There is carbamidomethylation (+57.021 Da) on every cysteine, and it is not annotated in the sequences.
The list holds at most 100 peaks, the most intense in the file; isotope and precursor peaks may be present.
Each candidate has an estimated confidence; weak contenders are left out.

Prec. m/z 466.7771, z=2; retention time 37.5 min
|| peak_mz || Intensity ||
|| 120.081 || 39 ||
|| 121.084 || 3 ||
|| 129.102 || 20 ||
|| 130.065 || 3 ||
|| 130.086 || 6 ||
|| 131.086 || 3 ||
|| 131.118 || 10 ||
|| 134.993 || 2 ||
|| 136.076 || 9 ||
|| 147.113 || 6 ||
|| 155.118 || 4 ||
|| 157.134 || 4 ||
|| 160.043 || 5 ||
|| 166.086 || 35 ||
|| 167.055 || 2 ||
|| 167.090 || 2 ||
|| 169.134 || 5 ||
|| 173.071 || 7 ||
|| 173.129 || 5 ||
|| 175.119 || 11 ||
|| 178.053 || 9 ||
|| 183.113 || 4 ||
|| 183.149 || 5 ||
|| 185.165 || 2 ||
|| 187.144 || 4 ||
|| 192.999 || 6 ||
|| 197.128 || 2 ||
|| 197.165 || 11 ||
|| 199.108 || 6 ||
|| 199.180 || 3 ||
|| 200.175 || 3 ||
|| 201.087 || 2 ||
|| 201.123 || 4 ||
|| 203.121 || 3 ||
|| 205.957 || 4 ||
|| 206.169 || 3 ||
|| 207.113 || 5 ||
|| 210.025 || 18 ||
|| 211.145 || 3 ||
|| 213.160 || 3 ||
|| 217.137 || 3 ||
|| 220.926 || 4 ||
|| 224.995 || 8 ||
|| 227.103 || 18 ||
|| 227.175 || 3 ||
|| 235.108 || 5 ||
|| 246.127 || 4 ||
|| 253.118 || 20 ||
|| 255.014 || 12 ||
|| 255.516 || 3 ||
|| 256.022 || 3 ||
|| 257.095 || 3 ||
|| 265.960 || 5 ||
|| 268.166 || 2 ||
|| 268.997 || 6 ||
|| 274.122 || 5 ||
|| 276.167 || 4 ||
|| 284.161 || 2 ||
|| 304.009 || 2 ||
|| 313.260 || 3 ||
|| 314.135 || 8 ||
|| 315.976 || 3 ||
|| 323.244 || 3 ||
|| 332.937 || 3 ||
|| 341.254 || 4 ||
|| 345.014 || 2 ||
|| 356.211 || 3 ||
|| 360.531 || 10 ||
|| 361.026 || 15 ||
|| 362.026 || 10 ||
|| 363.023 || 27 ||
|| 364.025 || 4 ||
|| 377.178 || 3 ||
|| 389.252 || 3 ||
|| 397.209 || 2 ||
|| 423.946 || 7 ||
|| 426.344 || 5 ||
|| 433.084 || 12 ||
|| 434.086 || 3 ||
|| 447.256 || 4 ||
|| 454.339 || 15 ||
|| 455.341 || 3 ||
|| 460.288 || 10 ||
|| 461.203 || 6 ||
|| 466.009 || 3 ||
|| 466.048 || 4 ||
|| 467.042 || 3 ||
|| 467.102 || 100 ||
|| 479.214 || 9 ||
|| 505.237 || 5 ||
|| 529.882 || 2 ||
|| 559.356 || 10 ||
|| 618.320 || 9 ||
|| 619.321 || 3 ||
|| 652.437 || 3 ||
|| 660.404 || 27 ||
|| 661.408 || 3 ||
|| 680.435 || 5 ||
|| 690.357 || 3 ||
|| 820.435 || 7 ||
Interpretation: KVLLPESF
Reliability: 95%
Runners-up: none close
Modifications: none
Calculated monoisotopic mass: 931.5379 Da
Precursor mass error: +1.9 ppm
Cleavages seen: 4 of 7
From protein: NACHT, LRR and PYD domains-containing protein 5 (NLRP5, P59047)
Location: 397-404
Measured neutral mass: 931.540 Da
Peak identities: 120.08 imm F; 121.08 imm F isotope; 166.09 y1; 167.09 y1 isotope; 200.18 a2; 211.15 b2-NH3; 235.11 y2-H2O; 253.12 y2; 313.26 a3; 314.14 internal-PES; 323.24 b3-H2O; 341.25 b3; 426.34 a4; 454.34 b4; 455.34 b4 isotope; 461.20 y4-H2O; 479.21 y4; 652.44 a6; 680.44 b6

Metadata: Source organism: Homo sapiens. Experimental condition: material: oocyte (single cell); time: metaphase II; treatment: in vitro maturation. The protein sample was treated with trypsin for digestion. MS2 spectra: HCD, acquired on Q Exactive HF.